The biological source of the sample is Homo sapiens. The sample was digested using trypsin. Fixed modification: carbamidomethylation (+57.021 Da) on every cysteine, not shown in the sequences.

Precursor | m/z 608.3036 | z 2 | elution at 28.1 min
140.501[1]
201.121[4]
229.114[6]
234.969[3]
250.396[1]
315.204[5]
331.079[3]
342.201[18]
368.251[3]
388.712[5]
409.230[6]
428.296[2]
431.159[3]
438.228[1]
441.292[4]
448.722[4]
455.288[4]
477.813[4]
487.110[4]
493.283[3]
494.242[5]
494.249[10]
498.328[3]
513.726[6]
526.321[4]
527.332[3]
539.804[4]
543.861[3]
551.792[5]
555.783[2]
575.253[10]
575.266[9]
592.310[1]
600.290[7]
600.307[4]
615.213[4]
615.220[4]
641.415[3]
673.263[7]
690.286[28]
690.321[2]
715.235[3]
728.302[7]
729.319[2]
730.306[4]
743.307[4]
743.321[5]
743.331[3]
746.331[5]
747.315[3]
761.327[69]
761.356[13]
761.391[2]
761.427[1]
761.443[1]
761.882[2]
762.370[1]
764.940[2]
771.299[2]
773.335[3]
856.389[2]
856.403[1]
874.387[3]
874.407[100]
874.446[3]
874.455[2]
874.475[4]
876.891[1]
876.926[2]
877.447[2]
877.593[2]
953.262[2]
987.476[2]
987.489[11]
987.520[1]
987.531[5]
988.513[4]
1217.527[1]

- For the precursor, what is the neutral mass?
  Neutral mass: 1214.593 Da; formula: (m/z − 1.00728) × 2.

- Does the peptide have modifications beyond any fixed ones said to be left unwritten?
  Yes. What should be reported: phosphorylation on Y7.

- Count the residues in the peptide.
  Number of residues: 10.

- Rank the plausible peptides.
  1. DLILADY(ph)GKK (0.99)

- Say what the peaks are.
  874.407 y7, 761.327 y6, 690.286 y5, 342.201 b3, 987.489 y8, 494.249 y8²⁺, 575.253 y4, 673.263 y5-NH3, 229.114 b2, 315.204 y3-NH3, 743.307 y6-H2O, 526.321 b5, 201.121 a2, 455.288 b4, 498.328 a5, 856.403 y7-H2O

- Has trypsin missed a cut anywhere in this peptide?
  The missed-cleavage count is 1, with no cut after K9.

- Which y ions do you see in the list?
  y4, y5, y6, y7 and y8.

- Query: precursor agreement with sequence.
  Theoretical m/z 608.3047; mass error -1.8 ppm.

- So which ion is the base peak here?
  m/z 874.407 is assigned as y7, that is, the last 7 residues (LADYGKK), charge 1+.